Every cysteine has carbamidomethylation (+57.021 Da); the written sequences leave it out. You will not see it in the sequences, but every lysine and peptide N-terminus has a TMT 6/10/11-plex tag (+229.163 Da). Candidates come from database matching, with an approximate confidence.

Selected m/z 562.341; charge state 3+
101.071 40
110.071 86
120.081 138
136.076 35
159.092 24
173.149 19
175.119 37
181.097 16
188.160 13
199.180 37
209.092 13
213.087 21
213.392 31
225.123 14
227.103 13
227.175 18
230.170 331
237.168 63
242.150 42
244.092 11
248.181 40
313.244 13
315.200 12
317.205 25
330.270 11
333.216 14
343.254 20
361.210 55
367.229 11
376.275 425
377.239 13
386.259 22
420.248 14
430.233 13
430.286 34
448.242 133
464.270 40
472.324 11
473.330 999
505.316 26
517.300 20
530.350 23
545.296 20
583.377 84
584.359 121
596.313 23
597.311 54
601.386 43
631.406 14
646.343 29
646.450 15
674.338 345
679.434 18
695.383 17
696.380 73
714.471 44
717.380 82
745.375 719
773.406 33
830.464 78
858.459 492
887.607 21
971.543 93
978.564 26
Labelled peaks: 376.28 y1, 473.33 y2, 237.17 y2(2+), 601.39 y3, 714.47 y4, 361.21 b1, 448.24 b2, 545.30 b3, 674.34 b4, 745.38 b5, 858.46 b6, 971.54 b7, 583.38 y3-H2O, 584.36 y3-NH3, 430.23 b2-H2O, 333.22 a1, 420.25 a2, 517.30 a3, 646.34 a4, 717.38 a5, 830.46 a6, 199.18 internal-LI-CO, 209.09 internal-PE-H2O, 227.10 internal-PE, 227.18 internal-LI, 242.15 internal-LQ, 101.07 immonium Q, 230.17 tag ion
Best candidate: MSPEALILQPK
Probability correct: 0.99
Other candidates: none close
PTMs: only the fixed ones | Formula: C71[13C]8H135N15[15N]2O20S | Monoisotopic mass: 1683.9999 Da | Matched intensity: 81% | Bond coverage: 10 of 10 | Protein match: TBC1 domain family member 22A (TBC1D22A, Q8WUA7) | Location: 287-297 | Protein's organism: Homo sapiens | Neutral mass: 1684.001 Da | Stretches of unproven order: none

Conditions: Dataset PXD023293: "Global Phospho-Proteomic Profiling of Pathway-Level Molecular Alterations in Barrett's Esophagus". Material from Homo sapiens was analysed. Enzymatic digestion was performed using trypsin. The data come from Q Exactive HF-X. Processing: isotope clusters collapsed and converted to charge 1; other peaks left as measured.